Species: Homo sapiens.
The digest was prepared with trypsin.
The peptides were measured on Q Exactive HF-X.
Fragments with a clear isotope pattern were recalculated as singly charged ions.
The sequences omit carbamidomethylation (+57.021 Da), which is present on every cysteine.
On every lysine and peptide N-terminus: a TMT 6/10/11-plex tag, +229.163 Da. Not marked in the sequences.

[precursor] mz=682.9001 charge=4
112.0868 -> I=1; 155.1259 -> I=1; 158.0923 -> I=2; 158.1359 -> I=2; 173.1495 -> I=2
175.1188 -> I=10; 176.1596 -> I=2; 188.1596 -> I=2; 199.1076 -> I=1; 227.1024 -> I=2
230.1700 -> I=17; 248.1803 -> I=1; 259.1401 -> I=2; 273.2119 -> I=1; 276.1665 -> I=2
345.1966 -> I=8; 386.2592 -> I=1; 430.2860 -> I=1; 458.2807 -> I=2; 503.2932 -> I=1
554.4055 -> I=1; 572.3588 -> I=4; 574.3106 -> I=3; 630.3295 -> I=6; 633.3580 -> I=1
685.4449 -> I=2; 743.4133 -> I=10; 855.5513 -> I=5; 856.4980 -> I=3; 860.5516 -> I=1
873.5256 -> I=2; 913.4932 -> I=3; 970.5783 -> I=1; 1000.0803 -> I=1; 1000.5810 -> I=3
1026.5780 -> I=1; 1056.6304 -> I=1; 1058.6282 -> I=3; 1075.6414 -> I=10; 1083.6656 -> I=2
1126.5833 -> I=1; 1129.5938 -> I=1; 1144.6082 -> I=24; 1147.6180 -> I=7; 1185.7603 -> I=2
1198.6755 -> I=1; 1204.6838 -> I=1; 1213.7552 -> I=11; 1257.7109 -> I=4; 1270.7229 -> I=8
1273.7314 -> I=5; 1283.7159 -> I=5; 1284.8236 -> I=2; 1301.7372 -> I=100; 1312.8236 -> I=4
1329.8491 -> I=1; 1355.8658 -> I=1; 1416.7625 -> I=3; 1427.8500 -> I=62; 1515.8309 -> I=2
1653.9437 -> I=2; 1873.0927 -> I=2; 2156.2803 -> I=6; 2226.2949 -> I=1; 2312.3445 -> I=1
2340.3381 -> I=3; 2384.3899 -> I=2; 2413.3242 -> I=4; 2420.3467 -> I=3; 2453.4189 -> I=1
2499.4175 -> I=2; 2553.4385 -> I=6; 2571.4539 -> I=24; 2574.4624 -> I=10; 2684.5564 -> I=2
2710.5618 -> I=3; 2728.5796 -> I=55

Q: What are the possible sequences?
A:
- DLDGLIKVDPETNKNITR, firm, 99%

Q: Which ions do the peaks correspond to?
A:
1301.7372,y9
1427.8500,b9
2728.5796,prec
230.1700,cleaved tag
1213.7552,b7
743.4133,b5
175.1188,y1
1075.6414,y7
345.1966,b1
2156.2803,y15
630.3295,b4
1283.7159,y9-H2O
1312.8236,b8
572.3588,internal KVD
1416.7625,y10
2340.3381,b15
856.4980,b6
913.4932,internal PETNKN
1873.0927,y12
685.4449,internal IKVD
458.2807,b2
1185.7603,a7
2384.3899,y17
276.1665,y2
1653.9437,b11
227.1024,internal PE
1515.8309,y11
158.0923,y1-NH3
259.1401,y2-NH3
1284.8236,a8
2312.3445,a15
503.2932,y4
199.1076,internal PE-CO
860.5516,y5
430.2860,a2
2453.4189,b16
112.0868,immonium R-NH3
1204.6838,y8
2226.2949,b14

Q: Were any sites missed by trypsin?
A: 2 left uncut: after K7 and K14.

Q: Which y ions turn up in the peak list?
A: y1, y2, y4, y5, y7, y8, y9, y10, y11, y12, y15 and y17.